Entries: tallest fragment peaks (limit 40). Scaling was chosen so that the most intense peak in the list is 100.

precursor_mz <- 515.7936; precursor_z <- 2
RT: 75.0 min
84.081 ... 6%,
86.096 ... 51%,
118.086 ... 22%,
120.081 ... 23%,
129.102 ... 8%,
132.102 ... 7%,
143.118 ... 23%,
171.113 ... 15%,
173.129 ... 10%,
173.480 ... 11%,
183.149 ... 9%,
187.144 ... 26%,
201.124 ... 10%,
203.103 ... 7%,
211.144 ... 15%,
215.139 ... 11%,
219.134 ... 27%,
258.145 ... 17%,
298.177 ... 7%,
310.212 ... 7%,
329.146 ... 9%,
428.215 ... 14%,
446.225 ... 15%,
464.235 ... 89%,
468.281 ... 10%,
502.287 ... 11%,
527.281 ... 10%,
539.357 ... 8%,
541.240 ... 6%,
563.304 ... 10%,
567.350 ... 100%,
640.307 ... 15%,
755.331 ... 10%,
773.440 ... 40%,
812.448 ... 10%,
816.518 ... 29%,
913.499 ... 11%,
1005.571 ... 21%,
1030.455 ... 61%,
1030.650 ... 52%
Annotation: immonium L/I at 86.096; y1 at 118.086; a2 at 143.118; b2 at 171.113; internal-PL-28 at 183.149; y2-18 at 201.124; internal-TT at 203.103; internal-PL at 211.144; y2 at 219.134; b3 at 258.145; internal-LSP at 298.177; internal-PLV at 310.212; y5-18 at 446.225; y5 at 464.235; b5 at 468.281; a6 at 539.357; y6 at 563.304; b6 at 567.350; y8 at 773.440; b9 at 812.448; b10 at 913.499
Possible identities:
1. GLSPLVSGTTV | very strong
Formula: C45H79N11O16; Theoretical neutral mass: 1029.5706 Da; Precursor error: +2.0 ppm; Bond coverage: 6 of 10; Taxon: Homo sapiens

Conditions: The specimen is from Homo sapiens. Experimental condition: run type: fraction series; strain: SK-N-MC expressing HLA-A*02:01; material: cells; health: Ewing sarcoma; treatment: untreated; extract: HLA class I peptides (bb7.2 immunoprecipitation); fraction: 10. Take into account that no protease digestion was applied to these peptides. Instrument: Orbitrap Fusion.